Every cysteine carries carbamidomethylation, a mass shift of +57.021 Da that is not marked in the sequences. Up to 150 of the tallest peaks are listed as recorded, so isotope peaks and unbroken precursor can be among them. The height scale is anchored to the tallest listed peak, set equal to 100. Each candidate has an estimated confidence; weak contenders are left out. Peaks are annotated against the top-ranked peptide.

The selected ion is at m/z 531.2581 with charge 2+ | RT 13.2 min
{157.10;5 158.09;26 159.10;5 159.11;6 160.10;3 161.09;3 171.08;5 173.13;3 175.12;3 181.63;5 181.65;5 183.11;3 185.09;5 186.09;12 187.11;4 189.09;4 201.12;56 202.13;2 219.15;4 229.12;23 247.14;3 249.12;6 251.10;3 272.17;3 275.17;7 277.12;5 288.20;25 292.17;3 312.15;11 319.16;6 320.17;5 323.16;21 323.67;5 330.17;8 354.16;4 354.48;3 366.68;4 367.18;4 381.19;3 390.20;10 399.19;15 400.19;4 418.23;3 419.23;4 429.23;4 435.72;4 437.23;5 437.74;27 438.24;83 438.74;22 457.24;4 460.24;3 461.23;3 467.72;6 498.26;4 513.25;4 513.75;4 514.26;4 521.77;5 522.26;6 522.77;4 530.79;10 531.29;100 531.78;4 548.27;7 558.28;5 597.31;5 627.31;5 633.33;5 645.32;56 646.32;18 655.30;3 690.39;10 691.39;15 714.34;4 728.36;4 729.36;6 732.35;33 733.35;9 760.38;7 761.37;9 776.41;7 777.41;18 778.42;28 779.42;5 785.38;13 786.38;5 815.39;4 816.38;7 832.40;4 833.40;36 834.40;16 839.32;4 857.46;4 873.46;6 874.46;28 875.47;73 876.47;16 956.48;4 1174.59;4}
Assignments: 201.12 [a2], 202.13 [a2 iso1], 229.12 [b2], 275.17 [y3], 312.15 [b3-18], 323.16 [y7^2+], 323.67 [y7^2+ iso1], 330.17 [b3], 366.68 [y8^2+], 367.18 [y8^2+ iso1], 390.20 [y4], 399.19 [b4-18], 400.19 [b4-18 iso1], 461.23 [y5], 548.27 [y6], 627.31 [y7-18], 645.32 [y7], 646.32 [y7 iso1], 714.34 [y8-18], 732.35 [y8], 733.35 [y8 iso1], 815.39 [y9-18], 816.38 [y9-17], 833.40 [y9], 834.40 [y9 iso1]
Best match: DLTSPSAN[Deamidated]GAK (prob. 0.99)
Mods: deamidation on N8; Calculated mass: 1060.5037 Da; Precursor error: -1.9 ppm; Intensity explained: 33%; Source protein: Glucose-signaling factor 2 (GSF2, Q04697); Species: Saccharomyces cerevisiae; Neutral mass: 1060.502 Da

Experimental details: The biological material was derived from Saccharomyces cerevisiae. The sample: strain: BY4741; material: isolated vacuoles; genotype: wild type; time: stationary phase. Cleavage enzyme: trypsin. Spectra from Orbitrap Eclipse, fragmentation method HCD.